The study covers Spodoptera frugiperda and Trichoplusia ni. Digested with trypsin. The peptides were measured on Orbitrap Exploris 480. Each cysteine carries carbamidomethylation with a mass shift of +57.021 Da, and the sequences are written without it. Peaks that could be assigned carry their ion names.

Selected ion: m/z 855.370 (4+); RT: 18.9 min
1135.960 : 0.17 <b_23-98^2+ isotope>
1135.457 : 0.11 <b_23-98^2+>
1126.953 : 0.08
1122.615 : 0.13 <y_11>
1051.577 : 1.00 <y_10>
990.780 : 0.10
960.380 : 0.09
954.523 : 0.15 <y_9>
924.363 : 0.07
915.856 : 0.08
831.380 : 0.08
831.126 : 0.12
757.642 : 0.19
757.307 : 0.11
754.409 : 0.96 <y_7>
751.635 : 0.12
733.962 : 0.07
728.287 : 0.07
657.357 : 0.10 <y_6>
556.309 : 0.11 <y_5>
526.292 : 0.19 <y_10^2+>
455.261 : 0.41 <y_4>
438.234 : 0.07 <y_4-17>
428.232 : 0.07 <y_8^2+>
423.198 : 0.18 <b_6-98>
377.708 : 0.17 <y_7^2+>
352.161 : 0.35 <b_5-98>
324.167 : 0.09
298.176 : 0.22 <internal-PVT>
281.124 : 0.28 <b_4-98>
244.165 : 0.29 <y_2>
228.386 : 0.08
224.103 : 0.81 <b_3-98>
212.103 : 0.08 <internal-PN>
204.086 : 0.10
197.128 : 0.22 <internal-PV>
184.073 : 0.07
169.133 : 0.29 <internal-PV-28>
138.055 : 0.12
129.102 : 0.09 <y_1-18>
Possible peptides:
1. S(ph)GPGAAN(deam)GNHDGHDDAKNQENEAPVTPTTPNPK | 25%
2. S(ph)GPGAANGNHDGHDDAKN(deam)QENEAPVTPTTPNPK | 25%
3. S(ph)GPGAANGNHDGHDDAKNQEN(deam)EAPVTPTTPNPK | 20%
4. S(ph)GPGAANGNHDGHDDAKNQ(deam)ENEAPVTPTTPNPK | 5%
Observed mass: 3417.451 Da